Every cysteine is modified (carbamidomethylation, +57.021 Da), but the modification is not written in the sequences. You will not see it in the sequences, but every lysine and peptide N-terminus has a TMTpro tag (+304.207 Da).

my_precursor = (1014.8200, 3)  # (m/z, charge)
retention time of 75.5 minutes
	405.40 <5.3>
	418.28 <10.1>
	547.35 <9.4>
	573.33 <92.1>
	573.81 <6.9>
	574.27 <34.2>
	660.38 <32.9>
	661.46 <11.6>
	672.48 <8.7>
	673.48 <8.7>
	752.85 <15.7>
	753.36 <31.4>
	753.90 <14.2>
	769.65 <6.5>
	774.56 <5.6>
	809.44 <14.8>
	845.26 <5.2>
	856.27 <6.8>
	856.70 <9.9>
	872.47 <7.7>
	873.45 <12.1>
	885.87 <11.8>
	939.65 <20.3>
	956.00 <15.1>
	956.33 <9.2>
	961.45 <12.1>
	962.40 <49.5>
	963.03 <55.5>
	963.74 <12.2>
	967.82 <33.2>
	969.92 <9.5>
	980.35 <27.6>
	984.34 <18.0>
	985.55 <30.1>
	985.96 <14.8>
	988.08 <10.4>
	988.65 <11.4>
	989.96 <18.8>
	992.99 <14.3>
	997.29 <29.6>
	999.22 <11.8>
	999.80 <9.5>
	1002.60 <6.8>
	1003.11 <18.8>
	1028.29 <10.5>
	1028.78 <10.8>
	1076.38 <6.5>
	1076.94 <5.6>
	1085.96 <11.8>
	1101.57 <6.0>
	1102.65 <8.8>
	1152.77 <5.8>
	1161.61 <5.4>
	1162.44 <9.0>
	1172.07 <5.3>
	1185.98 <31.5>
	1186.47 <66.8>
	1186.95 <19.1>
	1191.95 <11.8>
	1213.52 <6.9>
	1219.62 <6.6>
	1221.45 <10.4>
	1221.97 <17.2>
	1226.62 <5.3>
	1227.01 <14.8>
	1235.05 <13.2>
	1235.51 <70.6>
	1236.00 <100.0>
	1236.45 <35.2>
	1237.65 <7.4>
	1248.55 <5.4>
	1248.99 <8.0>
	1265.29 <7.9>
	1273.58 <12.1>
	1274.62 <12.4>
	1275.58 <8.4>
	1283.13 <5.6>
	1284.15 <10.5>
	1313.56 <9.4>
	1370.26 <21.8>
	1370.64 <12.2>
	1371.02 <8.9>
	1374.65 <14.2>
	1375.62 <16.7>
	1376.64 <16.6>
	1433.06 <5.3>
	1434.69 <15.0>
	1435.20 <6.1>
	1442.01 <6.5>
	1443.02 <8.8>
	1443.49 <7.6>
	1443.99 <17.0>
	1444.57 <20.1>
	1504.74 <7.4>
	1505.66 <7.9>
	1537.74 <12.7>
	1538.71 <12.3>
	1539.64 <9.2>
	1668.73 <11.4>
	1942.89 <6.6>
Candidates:
  LELPDECTGN(+0.98)AYTGDYEHVPTSLR - 0.60
Measured neutral mass: 3041.438 Da
Annotated peaks: b19²⁺ (1236.00); y5 (573.33); b18²⁺ (1186.47); b15-H2O²⁺ (962.40); b3 (660.38); b11²⁺ (753.36); b10 or b23²⁺ (1434.69); y7 (809.44); y12 (1374.65); y13 (1537.74); y13 iso1 (1538.71); y11 (1273.58); y21²⁺ (1191.95); b13²⁺ (885.87); y19²⁺ (1085.96); b3 iso1 (661.46); b12 (1668.73); b20²⁺ (1284.15); b1 (418.28); b2 (547.35); y23²⁺ (1313.56); y6 (672.48); y22²⁺ (1248.99); b11 (1505.66); b5 (872.47); y13²⁺ (769.65); y9 (1101.57); y19-H2O²⁺ (1076.94); b7 (1161.61); y7²⁺ (405.40); b19-H2O²⁺ (1226.62)

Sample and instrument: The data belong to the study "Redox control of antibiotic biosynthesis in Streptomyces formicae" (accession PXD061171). This sample is of Streptomyces formicae origin. Sample details: material: whole-cell biomass; medium: SFM agar; time: 5 days growth. The protein sample was treated with trypsin for digestion. Run on Orbitrap Eclipse, fragmented with CID. MS2 resolution: low (0.5 m/z tolerance).